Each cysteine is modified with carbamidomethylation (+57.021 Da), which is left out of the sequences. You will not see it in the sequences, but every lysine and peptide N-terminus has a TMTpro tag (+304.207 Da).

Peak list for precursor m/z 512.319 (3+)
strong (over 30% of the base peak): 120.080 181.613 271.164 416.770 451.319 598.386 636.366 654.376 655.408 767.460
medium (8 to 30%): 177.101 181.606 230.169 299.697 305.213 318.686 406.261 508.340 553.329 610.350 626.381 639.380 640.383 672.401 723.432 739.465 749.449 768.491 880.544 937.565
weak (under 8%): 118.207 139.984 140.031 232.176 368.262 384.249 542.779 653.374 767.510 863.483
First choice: TFTLLGFK
Certainty: 0.99
Elemental formula: C62[13C]14H121N11[15N]4O17 | Monoisotopic mass: 1533.9416 Da | Protein: Unconventional myosin-Vc (MYO5C, Q9NQX4) | Protein positions: 309-316 | Organism: Homo sapiens
Ions assigned:
m/z 120.080: imm. F
m/z 299.697: y_2²⁺
m/z 305.213: tag ion
m/z 406.261: b_1
m/z 451.319: y_1
m/z 553.329: b_2
m/z 598.386: y_2
m/z 626.381: a_3
m/z 636.366: b_3-H2O
m/z 654.376: b_3
m/z 655.408: y_3
m/z 739.465: a_4
m/z 749.449: b_4-H2O
m/z 767.460: b_4
m/z 768.491: y_4
m/z 880.544: b_5
m/z 937.565: b_6

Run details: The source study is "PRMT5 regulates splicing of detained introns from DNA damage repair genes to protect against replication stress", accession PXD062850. Taxonomy: Homo sapiens. Sample conditions: material: Merkel cell carcinoma cells. The peptides come from proteins digested with trypsin. The measurements used Orbitrap Eclipse as the mass spectrometer and HCD for fragmentation.